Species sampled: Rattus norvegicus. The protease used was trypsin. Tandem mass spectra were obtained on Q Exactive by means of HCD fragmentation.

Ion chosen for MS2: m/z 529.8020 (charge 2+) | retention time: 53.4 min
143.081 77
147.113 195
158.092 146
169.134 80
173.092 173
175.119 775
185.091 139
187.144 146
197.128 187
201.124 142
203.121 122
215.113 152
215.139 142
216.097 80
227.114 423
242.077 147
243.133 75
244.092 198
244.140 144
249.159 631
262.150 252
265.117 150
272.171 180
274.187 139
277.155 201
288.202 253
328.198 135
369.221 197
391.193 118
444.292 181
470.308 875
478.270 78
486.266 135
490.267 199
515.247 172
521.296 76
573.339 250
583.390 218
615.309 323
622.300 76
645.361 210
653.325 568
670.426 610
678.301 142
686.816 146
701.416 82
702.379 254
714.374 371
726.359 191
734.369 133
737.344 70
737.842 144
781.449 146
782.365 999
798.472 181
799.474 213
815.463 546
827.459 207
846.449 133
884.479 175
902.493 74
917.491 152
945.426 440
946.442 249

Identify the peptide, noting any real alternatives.
SRLEEVLGR
How sure: 99%

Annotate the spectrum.
y1-NH3 (158.09); y1 (175.12); y2-NH3 (215.11); b2-NH3 (227.11); b2 (244.14); y3-NH3 (328.20); y4 (444.29); b4 (486.27); y5 (573.34); b5 (615.31); y6 (702.38); b6 (714.37); y7 (815.46); b7 (827.46); b8 (884.48)
Probable second peptide in the scan: IYEYVESR/2 at m/z 529.76, with y2 (262.15); b2 (277.16); y3 (391.19); y5 (653.33); y6 (782.37); y7 (945.43)